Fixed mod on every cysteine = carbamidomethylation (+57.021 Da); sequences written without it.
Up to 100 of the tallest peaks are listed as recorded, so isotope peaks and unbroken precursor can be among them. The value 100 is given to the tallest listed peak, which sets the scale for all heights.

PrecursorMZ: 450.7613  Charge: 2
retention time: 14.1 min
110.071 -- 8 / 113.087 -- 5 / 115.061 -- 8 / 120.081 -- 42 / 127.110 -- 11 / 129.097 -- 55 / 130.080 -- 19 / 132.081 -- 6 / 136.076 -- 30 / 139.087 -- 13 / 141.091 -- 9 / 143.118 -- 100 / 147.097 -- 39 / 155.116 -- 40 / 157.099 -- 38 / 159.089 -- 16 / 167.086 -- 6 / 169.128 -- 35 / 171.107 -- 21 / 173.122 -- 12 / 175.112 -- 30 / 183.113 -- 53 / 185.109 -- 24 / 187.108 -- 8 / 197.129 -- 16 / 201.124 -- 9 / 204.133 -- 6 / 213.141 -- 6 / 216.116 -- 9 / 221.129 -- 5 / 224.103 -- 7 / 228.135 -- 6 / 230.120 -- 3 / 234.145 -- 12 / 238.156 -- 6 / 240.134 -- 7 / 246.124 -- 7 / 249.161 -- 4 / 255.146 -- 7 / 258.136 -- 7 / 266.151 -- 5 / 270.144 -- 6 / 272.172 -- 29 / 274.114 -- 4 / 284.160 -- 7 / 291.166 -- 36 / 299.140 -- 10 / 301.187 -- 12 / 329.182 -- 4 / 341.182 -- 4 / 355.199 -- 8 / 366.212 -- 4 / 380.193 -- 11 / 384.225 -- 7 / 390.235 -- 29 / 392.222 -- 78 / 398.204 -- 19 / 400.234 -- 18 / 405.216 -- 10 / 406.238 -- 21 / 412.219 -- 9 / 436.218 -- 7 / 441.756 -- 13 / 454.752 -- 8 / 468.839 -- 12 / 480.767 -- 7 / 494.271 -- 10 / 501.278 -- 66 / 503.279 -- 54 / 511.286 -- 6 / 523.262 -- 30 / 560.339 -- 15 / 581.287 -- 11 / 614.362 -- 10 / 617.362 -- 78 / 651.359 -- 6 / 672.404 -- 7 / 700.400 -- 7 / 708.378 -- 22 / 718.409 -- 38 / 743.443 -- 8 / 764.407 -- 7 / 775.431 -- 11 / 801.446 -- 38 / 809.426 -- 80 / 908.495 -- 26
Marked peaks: y2 = 234.15 | y3 = 291.17 | y4 = 390.24 | y6 = 560.34 | y7 = 617.36 | y8 = 718.41 | y9 = 775.43 | b2 = 183.11 | b3 = 284.16 | b4 = 341.18 | b5 = 398.20 | b6 = 511.29 | y8-18 = 700.40 | b3-18 = 266.15 | b5-18 = 380.19 | a2 = 155.12 | precursor-18(2+) = 441.76 | internal GGI = 228.14 | internal TGGI = 329.18
Candidate sequences:
#1 [Delta:H(2)C(2)]-VGTGGIVGSK	likely, 65%
#2 something else	unlikely, 35%

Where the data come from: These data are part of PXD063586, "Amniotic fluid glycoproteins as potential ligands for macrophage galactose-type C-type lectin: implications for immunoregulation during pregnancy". Sampled organism(s): Homo sapiens. The study tests whether human amniotic fluid glycoproteins bind the macrophage galactose-type C-type lectin (MGL, CLEC10A), a possible immunoregulatory route during pregnancy. Amniotic fluid proteins were isolated by MGL pull-down and by the GalNAc-binding lectins WFL and VVL, and identified by LC-MS/MS. MGL-isolated proteins were also separated by gel into fractions. Sample details: material: amniotic fluid. The proteins had been digested by trypsin. Acquisition was done on Orbitrap Exploris 480.